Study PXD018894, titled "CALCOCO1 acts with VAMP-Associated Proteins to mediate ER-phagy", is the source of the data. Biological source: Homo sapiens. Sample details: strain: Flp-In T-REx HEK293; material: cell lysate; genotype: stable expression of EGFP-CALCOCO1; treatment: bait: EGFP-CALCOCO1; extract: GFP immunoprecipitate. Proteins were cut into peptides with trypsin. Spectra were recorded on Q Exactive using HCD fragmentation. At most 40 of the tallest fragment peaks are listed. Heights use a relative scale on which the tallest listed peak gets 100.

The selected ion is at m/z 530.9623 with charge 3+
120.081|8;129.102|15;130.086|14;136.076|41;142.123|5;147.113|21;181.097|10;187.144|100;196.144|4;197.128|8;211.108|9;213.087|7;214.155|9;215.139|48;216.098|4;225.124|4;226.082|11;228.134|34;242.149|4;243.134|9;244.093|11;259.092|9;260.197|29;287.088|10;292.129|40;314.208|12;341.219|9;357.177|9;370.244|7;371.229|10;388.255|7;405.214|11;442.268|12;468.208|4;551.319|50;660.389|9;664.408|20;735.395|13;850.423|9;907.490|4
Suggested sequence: TIVQLENEIYQIK
Conf.: high
Formula: C72H119N17O23
Precursor mass error: -0.9 ppm
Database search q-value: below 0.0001
Source protein: Pre-mRNA-splicing factor SPF27 (BCAS2, O75934)
Residues: 198-210
Assigned peaks: y1-H2O (129.102), y1-NH3 (130.086), immonium Y (136.076), y1 (147.113), a2 (187.144), b2-H2O (197.128), int QL-CO (214.155), b2 (215.139), int EN-CO (216.098), int LE-H2O (225.124), int EN-H2O (226.082), int VQ (228.134), int QL (242.149), int LE (243.134), int EN (244.093), y2 (260.197), int YQ (292.129), b3 (314.208), int IVQ (341.219), int LEN (357.177), y3-H2O (370.244), y3-NH3 (371.229), y3 (388.255), int IYQ (405.214), b4 (442.268), y4 (551.319), y5 (664.408), y7 (907.490)